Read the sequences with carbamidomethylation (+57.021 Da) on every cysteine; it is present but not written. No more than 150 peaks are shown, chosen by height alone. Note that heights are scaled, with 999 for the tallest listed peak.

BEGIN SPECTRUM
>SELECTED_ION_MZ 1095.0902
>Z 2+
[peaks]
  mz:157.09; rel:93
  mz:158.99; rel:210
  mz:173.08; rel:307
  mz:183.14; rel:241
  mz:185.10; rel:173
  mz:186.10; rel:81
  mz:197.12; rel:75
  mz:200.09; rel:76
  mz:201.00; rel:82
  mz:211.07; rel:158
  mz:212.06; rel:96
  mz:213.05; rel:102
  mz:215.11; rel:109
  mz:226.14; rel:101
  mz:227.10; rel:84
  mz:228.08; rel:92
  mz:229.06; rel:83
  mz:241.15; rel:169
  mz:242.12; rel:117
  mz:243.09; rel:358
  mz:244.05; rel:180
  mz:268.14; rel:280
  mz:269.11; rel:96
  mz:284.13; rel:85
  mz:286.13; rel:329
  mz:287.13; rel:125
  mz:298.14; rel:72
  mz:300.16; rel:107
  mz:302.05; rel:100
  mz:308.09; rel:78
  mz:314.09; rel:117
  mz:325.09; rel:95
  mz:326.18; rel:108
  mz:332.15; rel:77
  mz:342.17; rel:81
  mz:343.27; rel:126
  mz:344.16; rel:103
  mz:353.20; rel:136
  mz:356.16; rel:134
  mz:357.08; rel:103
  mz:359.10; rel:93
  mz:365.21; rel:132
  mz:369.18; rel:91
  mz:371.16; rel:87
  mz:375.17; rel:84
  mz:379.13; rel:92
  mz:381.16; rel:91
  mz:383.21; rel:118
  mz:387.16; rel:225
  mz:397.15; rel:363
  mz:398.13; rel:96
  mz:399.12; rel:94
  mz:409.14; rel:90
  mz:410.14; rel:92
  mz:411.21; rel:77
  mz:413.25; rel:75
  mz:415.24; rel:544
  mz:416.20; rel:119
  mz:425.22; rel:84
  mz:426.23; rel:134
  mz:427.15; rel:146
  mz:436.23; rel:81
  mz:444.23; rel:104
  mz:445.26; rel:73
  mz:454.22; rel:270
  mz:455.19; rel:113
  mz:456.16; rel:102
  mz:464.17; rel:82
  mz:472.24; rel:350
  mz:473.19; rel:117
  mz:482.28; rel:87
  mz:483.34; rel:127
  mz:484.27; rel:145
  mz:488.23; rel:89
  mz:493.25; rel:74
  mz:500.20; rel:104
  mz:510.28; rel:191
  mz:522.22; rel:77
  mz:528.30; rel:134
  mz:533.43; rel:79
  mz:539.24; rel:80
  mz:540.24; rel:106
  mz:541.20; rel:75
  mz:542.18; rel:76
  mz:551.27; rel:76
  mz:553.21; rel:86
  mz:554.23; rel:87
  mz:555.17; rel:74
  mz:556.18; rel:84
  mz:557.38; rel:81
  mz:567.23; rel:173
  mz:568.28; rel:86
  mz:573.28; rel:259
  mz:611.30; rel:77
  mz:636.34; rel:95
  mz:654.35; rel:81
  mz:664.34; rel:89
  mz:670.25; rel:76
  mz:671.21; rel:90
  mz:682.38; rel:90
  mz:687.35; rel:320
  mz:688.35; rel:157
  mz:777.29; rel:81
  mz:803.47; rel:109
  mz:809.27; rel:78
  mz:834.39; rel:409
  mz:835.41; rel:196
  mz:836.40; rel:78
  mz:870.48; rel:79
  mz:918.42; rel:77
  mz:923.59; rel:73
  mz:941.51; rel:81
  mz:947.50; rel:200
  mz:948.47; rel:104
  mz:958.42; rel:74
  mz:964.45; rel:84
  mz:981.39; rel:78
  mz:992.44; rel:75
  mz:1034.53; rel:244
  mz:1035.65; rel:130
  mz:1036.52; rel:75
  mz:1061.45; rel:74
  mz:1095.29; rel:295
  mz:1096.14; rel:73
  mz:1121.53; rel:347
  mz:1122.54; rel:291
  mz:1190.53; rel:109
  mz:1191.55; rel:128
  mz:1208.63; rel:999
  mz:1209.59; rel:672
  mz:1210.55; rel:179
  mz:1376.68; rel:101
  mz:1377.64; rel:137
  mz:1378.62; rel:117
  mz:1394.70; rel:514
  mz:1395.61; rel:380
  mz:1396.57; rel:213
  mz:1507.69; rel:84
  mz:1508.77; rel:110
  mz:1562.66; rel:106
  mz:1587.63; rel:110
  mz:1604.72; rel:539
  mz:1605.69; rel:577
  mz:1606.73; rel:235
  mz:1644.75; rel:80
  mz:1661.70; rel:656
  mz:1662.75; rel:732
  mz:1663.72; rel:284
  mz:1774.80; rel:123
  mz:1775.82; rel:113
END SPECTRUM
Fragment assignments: {"415.24": "y3 +FLK[Label:13C(6)15N(2)]", "472.24": "y4 +G", "573.28": "y5 +T", "687.35": "y6 +N", "834.39": "y7 +F", "947.50": "y8 +L", "1034.53": "y9 +S", "1121.53": "y10 +S", "1208.63": "y11 +S", "1394.70": "y12 +W", "1507.69": "y13 +L", "1604.72": "y14 +P", "1661.70": "y15 +G", "173.08": "b2 +TA", "286.13": "b3 +I", "528.30": "b5 +EL", "682.38": "b7 +GP", "981.39": "b9 +LW", "454.22": "y4-H2O", "670.25": "y6-NH3", "1191.55": "y11-NH3", "1376.68": "y12-H2O", "1377.64": "y12-NH3", "510.28": "b5-H2O", "567.23": "b6-H2O", "664.34": "b7-H2O", "387.16": "a4", "500.20": "a5", "654.35": "a7", "268.14": "y2 or b3-H2O", "397.15": "b4-H2O or y3-H2O", "1774.80": "b17 or y16", "158.99": "imm W", "416.20": "y3 iso1", "473.19": "y4 iso1", "568.28": "b6-H2O iso1", "688.35": "y6 iso1", "835.41": "y7 iso1", "948.47": "y8 iso1", "1035.65": "y9 iso1", "1122.54": "y10 iso1", "1209.59": "y11 iso1", "1378.62": "y12-NH3 iso1", "1395.61": "y12 iso1", "1605.69": "y14 iso1", "1662.75": "y15 iso1"}
Rank 1: TAIELGPLWSSSLFNTGFLK[Label:13C(6)15N(2)]
Confidence: 0.99
Could also be: none in contention
Mods: a heavy SILAC label on K20
Elemental formula: C97[13C]6H157N21[15N]2O29
Monoisotopic mass: 2188.1660 Da
Matched intensity: 53%
Protein: tRNA (guanine(27)-N(2))-dimethyltransferase (TRMT1L, Q7Z2T5)
Position in protein: 523-542
Protein's organism: Homo sapiens
Residues whose order the peaks leave open: T1-A2, E4-L5, F18-K20

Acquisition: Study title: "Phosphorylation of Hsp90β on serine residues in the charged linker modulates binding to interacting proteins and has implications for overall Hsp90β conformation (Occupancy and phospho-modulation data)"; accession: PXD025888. In terms of species, the sample is from Homo sapiens. Note that the instrument was Orbitrap Fusion. MS2 resolution: low (0.5 m/z tolerance).